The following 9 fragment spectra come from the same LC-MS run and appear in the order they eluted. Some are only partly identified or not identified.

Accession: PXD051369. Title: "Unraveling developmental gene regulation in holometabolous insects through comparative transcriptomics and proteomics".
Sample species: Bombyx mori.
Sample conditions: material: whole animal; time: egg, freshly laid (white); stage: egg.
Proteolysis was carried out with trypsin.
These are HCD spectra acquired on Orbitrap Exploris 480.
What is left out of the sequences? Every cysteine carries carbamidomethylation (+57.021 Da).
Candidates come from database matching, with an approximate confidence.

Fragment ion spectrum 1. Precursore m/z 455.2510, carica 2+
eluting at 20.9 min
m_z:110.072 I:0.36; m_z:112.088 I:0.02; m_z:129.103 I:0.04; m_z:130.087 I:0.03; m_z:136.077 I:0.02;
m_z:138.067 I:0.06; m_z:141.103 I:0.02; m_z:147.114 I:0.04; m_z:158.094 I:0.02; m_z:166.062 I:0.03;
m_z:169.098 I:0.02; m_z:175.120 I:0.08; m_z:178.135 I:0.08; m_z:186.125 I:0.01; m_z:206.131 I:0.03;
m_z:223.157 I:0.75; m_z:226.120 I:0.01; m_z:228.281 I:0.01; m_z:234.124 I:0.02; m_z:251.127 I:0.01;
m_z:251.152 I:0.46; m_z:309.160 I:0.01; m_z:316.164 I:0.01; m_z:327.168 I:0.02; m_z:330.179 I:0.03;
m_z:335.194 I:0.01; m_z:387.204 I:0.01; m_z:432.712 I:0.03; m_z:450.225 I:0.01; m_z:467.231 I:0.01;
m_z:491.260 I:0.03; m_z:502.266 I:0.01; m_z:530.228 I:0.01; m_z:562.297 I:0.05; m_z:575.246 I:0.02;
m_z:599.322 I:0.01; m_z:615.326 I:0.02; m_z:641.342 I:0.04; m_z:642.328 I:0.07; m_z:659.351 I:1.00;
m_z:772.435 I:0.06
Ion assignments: none made
Putative peptide: no confident match
Measured neutral mass: 908.487 Da

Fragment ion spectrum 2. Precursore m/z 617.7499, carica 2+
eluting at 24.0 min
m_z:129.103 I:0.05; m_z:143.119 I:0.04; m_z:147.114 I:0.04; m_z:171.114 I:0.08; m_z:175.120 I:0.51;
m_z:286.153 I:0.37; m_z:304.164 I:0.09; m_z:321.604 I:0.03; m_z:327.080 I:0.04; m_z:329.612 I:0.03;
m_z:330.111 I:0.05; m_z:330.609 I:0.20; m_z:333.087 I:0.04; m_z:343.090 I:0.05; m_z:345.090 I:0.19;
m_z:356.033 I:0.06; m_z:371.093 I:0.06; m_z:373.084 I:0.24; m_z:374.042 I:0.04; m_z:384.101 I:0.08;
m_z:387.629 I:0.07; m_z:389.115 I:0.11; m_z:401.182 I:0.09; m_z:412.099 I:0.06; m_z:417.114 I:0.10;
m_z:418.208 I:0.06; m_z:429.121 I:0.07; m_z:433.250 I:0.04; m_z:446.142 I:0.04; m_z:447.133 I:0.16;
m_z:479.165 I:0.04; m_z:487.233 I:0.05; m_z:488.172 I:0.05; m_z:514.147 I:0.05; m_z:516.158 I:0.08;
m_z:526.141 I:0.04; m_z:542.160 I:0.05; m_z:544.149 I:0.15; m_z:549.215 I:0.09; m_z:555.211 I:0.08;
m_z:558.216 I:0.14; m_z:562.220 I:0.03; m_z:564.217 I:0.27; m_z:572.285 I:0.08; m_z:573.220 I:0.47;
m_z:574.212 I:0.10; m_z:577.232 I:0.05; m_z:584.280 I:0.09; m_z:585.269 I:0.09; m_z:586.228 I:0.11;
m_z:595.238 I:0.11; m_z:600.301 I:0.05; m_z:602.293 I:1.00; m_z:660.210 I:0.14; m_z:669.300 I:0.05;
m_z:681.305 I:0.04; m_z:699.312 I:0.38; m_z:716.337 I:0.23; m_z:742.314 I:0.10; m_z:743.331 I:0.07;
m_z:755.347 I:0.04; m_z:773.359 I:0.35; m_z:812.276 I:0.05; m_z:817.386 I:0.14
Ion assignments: none made
Putative peptide: unknown
Measured neutral mass: 1233.485 Da

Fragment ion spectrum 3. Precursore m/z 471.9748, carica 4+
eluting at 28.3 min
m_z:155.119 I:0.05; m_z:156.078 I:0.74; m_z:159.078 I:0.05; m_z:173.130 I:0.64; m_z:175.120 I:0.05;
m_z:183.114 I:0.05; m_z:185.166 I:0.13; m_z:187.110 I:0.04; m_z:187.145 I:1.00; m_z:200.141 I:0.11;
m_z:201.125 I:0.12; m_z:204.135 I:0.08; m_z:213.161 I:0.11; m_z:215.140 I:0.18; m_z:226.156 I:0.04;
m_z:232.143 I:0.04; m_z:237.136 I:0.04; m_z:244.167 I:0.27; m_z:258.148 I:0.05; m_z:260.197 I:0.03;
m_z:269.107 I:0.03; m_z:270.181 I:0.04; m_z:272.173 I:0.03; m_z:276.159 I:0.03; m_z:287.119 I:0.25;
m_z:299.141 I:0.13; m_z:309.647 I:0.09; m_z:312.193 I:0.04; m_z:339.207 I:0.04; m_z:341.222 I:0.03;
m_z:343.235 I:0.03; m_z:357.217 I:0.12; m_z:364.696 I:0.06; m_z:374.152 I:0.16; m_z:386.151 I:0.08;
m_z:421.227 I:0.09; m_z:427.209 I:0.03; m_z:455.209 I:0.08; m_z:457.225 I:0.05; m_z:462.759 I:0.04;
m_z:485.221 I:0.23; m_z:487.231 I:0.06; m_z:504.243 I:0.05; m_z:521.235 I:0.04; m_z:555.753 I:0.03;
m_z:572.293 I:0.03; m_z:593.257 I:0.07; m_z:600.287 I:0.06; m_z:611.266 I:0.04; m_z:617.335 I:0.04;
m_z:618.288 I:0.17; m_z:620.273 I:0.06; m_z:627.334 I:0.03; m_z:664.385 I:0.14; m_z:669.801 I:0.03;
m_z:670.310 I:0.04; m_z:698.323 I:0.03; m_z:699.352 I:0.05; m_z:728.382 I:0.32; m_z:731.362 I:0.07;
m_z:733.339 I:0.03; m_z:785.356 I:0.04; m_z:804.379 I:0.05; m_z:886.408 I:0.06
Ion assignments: none made
Putative peptide: no peptide assigned
Measured neutral mass: 1883.870 Da

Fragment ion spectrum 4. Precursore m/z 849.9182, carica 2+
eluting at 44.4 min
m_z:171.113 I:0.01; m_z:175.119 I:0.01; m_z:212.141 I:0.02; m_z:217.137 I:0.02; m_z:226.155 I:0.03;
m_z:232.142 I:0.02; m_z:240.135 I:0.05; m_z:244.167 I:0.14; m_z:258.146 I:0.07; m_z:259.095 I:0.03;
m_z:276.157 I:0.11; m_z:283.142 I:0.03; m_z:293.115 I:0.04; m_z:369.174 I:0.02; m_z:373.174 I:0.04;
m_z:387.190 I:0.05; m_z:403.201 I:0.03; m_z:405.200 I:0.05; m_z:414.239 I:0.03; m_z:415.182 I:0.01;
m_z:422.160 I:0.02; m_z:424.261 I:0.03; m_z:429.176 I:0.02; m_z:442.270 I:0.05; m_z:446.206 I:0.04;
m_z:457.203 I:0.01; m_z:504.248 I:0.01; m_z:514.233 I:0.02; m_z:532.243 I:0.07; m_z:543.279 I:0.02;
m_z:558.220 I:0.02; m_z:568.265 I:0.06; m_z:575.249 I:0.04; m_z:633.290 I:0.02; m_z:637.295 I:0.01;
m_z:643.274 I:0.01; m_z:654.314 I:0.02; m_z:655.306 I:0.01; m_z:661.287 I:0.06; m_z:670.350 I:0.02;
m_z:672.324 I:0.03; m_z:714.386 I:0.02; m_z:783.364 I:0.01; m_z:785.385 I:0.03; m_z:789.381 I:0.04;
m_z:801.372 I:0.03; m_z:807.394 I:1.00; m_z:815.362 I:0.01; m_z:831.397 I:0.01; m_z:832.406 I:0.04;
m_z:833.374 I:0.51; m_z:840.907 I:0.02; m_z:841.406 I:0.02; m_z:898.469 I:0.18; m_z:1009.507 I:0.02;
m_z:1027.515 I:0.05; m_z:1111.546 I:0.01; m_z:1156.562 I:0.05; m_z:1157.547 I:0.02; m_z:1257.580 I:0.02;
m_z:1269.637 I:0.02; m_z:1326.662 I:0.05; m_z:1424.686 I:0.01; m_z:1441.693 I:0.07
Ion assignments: none made
Putative peptide: no confident match
Measured neutral mass: 1697.822 Da

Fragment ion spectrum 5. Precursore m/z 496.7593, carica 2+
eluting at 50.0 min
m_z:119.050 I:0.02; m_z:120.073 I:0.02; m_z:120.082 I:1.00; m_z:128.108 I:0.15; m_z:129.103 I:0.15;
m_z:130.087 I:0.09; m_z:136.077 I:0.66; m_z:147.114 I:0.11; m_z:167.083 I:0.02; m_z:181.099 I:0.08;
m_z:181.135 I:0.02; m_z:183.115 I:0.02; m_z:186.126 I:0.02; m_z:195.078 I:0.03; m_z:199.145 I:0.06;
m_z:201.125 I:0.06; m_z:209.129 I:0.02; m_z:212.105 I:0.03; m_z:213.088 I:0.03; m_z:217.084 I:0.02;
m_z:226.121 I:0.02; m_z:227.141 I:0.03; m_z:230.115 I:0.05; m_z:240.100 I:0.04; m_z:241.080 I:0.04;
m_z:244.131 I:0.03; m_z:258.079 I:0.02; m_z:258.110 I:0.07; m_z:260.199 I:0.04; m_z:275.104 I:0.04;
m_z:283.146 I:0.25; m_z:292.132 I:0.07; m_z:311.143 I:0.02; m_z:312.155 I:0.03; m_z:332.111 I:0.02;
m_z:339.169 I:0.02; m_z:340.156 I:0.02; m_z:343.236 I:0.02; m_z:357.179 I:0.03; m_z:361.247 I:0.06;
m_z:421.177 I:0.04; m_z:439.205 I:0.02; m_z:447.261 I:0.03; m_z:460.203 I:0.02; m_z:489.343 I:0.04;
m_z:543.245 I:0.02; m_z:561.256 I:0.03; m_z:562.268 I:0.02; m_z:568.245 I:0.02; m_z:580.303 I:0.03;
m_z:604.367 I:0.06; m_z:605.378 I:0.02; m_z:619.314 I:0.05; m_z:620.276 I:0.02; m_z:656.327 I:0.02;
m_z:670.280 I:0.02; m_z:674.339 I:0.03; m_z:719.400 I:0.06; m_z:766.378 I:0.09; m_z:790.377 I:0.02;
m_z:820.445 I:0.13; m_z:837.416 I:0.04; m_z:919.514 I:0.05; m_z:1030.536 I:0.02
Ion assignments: none made
Putative peptide: unassigned
Measured neutral mass: 991.504 Da
Seems to contain ions of: FYQEVTDDKTLK [z=3] - 147.114 [y1+]; 260.199 [y2+]; 361.247 [y3+]; 489.343 [y4+]; 604.367 [y5+]; 820.445 [y7+]; 919.514 [y8+]

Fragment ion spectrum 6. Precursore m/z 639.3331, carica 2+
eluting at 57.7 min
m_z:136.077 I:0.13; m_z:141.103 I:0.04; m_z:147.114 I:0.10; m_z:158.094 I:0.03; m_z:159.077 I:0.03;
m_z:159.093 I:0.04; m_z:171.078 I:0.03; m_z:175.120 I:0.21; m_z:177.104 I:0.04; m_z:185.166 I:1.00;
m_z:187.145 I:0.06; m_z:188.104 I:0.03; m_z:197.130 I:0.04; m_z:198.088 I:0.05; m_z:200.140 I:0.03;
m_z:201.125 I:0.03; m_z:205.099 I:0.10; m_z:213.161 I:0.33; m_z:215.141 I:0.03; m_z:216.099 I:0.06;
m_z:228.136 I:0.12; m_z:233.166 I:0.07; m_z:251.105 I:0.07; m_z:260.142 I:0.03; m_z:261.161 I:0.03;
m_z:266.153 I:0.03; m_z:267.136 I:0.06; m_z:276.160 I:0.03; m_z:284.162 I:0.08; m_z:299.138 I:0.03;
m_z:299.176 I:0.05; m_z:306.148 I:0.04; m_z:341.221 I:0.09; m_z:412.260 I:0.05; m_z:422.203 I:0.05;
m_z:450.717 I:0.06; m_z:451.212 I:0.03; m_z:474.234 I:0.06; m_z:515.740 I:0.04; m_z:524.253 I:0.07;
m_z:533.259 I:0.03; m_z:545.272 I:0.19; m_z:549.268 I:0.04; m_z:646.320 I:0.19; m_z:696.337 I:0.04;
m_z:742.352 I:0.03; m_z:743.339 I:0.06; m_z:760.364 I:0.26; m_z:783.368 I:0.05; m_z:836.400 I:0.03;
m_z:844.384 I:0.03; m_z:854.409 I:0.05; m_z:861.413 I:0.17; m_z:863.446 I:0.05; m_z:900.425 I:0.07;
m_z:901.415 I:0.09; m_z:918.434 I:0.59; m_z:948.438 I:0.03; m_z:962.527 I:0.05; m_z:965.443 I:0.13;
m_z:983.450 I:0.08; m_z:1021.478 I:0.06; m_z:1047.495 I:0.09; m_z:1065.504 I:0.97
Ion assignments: none made
Putative peptide: unidentified
Measured neutral mass: 1276.652 Da

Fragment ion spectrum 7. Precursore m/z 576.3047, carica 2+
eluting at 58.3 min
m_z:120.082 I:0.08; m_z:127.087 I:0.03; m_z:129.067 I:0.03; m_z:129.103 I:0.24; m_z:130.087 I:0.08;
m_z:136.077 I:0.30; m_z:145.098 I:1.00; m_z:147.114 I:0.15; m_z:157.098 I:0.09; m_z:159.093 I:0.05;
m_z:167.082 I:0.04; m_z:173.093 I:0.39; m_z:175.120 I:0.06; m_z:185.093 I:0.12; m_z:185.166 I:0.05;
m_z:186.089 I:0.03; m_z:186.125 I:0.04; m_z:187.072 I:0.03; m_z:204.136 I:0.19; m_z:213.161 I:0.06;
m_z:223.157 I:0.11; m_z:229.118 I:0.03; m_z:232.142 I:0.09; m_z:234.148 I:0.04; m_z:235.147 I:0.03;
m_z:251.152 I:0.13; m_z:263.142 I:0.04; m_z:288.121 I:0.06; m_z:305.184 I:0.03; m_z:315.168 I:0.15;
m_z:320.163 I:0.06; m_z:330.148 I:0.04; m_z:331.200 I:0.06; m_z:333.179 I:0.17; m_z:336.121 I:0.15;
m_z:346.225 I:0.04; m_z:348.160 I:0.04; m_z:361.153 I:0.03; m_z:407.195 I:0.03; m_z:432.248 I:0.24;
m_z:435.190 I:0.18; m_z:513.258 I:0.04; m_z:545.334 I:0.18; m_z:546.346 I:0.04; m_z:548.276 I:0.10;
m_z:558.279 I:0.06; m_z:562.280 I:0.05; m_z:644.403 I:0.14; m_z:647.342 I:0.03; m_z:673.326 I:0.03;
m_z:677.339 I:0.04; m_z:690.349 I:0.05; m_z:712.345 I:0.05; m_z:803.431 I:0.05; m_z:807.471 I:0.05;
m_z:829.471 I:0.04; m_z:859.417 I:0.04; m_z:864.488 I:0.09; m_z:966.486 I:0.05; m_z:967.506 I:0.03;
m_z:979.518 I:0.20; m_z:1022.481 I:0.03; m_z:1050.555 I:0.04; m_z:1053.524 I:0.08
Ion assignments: 147.114 [y1+ +K]; 204.136 [y2+ +G]; 333.179 [y3+ +E]; 432.248 [y4+ +V]; 545.334 [y5+ +I]; 644.403 [y6+ +V]; 807.471 [y7+ +Y]; 864.488 [y8+ +G]; 979.518 [y9+ +D]; 1050.555 [y10+ +A]; 173.093 [b2+ +TA]; 288.121 [b3+ +D]; 129.103 [y1-H2O+]; 130.087 [y1-NH3+]; 186.125 [y2-H2O+]; 315.168 [y3-H2O+]; 145.098 [a2+]; 185.166 [internal-VI-CO]; 187.072 [internal-AD]; 213.161 [internal-VI]; 229.118 [internal-VE]; 235.147 [internal-YV-CO]; 263.142 [internal-YV]; 320.163 [internal-GYV]; 336.121 [internal-DGY]; 435.190 [internal-DGYV]; 136.077 [immonium Y]
Putative peptide: TADGYVIVEGK
How sure: 0.98
Calculated mass: 1150.5870 Da; Intensity explained: 69%; Cleavages seen: 10 of 10; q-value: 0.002; Measured neutral mass: 1150.595 Da

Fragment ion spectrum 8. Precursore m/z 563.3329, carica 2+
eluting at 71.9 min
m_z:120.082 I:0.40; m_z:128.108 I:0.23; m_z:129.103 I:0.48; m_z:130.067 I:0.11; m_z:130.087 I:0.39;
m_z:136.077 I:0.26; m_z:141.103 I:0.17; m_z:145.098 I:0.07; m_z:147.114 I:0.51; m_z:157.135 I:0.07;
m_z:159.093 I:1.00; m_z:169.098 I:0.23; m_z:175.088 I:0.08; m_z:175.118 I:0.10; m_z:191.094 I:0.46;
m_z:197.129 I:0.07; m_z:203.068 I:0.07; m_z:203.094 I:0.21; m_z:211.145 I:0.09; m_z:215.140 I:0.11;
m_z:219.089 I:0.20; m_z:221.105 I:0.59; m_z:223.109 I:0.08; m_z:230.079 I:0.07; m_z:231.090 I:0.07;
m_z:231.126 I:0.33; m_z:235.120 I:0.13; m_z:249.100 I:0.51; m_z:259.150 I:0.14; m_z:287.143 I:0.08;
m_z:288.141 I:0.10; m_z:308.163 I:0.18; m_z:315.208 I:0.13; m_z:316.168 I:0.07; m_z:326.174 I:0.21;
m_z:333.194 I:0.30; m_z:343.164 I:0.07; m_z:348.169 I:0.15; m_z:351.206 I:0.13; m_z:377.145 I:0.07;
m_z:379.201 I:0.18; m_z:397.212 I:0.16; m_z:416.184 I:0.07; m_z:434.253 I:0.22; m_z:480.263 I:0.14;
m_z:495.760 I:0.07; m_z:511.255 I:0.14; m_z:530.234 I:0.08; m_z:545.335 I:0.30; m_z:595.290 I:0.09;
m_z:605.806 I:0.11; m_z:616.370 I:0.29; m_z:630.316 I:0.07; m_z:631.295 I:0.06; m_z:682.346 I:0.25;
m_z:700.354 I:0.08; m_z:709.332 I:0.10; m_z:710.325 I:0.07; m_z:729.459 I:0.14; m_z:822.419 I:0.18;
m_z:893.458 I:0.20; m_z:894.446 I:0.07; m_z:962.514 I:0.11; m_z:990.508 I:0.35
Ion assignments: 147.114 [y1+ +K]; 616.370 [y5+]; 729.459 [y6+ +I]; 211.145 [b2+ +LP]; 397.212 [b4+ +AD]; 129.103 [y1-H2O+]; 130.087 [y1-NH3+]; 379.201 [b4-H2O+]
Putative peptide: LPADIIDQIK
How sure: 0.65
Measured neutral mass: 1124.651 Da
Likely interfering peptide: HPALNDFWK [z=2] - 235.120 [b2+]; 333.194 [y2+]; 480.263 [y3+]; 595.290 [y4+]; 709.332 [y5+]; 822.419 [y6+]; 893.458 [y7+]; 990.508 [y8+]

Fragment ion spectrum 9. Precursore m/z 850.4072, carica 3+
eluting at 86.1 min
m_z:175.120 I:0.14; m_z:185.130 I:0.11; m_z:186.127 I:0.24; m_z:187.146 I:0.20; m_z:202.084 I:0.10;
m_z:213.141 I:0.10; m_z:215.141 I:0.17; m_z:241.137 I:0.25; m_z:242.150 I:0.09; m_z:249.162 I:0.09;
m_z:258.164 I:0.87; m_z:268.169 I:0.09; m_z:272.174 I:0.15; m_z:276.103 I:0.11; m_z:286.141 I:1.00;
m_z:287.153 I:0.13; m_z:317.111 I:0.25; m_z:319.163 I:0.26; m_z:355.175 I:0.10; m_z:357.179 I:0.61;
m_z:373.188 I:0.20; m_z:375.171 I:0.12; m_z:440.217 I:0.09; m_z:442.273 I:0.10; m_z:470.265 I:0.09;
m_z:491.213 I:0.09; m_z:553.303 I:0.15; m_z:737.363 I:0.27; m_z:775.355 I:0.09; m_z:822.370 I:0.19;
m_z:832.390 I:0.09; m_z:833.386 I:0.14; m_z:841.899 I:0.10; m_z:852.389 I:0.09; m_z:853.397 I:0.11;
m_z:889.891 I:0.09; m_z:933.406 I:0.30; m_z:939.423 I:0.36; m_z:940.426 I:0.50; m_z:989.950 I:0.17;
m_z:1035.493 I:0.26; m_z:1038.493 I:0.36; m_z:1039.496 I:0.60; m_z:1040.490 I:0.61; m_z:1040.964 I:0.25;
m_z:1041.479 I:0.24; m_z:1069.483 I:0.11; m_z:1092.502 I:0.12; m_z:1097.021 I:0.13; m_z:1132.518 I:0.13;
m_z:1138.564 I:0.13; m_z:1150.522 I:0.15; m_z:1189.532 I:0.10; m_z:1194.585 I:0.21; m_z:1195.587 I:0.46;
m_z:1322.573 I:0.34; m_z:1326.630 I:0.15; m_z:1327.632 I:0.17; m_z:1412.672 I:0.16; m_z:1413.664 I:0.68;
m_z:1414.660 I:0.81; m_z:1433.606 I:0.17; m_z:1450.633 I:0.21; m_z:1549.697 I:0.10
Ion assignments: 175.120 [y1+ +R]; 933.406 [y16++]; 989.950 [y17++ +I]; 1040.490 [y18++ +T]; 1097.021 [y19++ +I]; 1132.518 [y20++ +A]; 286.141 [b3+ +TSP]; 357.179 [b4+ +A]; 470.265 [b5+ +I]; 553.303 [b6-H2O+]
Putative peptide: TSPAITIASYFDTGNYAAETHYR
How sure: 0.85
Calculated mass: 2548.1870 Da; Intensity explained: 22%; Cleavages seen: 6 of 22; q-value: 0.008; Measured neutral mass: 2548.200 Da
Likely interfering peptide: WVSMGVVSDGSYGTPR [z=2] - 272.174 [y2+]; 373.188 [b3+]; 737.363 [y7+]; 852.389 [y8+]; 939.423 [y9+]; 1038.493 [y10+]; 1194.585 [y12+]